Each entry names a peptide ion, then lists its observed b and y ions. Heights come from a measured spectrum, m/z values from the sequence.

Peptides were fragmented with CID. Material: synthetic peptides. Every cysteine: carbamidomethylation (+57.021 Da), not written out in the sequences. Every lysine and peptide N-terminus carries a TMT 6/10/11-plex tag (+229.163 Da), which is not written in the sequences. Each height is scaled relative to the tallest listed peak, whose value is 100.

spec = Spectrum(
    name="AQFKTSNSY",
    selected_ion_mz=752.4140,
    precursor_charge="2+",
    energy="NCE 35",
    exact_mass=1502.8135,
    peakList=[(301.21, 16, "b1"), (383.16, 5, "y3"), (429.27, 18, "b2"), (467.30, 21, "b4++"), (470.19, 8, "y4"), (517.82, 27, "b5++"), (538.28, 2, "y7++"), (561.34, 21, "b6++"), (571.24, 55, "y5"), (576.33, 10, "b3"), (602.31, 1, "y8++"), (618.36, 100, "b7++"), (661.88, 48, "b8++"), (928.49, 17, "y6"), (933.59, 9, "b4"), (1034.64, 3, "b5"), (1075.56, 20, "y7"), (1121.67, 2, "b6"), (1203.62, 19, "y8"), (1235.71, 1, "b7")]
)

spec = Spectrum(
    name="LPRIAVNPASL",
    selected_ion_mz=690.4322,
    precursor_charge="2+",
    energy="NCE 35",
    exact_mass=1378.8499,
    peakList=[(219.13, 2, "y2"), (343.25, 17, "b1"), (387.22, 11, "y4"), (440.31, 4, "b2"), (497.32, 20, "b7++"), (501.27, 4, "y5"), (545.85, 35, "b8++"), (581.37, 100, "b9++"), (596.41, 3, "b3"), (624.88, 65, "b10++"), (671.37, 3, "y7"), (709.49, 3, "b4"), (780.53, 3, "b5"), (879.60, 11, "b6"), (993.64, 32, "b7"), (1037.61, 37, "y10"), (1161.73, 6, "b9")]
)

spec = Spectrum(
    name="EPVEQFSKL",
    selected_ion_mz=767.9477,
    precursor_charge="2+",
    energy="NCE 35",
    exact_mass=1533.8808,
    peakList=[(359.21, 51, "b1"), (456.27, 4, "b2"), (489.36, 7, "y2"), (490.78, 1, "y6++"), (555.33, 8, "b3"), (576.39, 17, "y3"), (588.84, 6, "y8++"), (684.38, 19, "b4"), (702.40, 41, "b8++"), (723.46, 18, "y4"), (812.44, 10, "b5"), (851.52, 22, "y5"), (959.50, 8, "b6"), (980.56, 17, "y6"), (1046.54, 6, "b7"), (1079.63, 3, "y7"), (1176.68, 100, "y8")]
)

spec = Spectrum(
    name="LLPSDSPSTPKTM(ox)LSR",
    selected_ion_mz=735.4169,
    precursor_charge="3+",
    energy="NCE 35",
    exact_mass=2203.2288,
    peakList=[(343.25, 18, "b1"), (456.34, 45, "b2"), (681.88, 9, "y10++"), (725.40, 55, "y11++"), (755.45, 100, "b5"), (842.48, 45, "b6"), (874.96, 55, "y14++"), (931.50, 18, "y15++"), (1015.57, 9, "b15++")]
)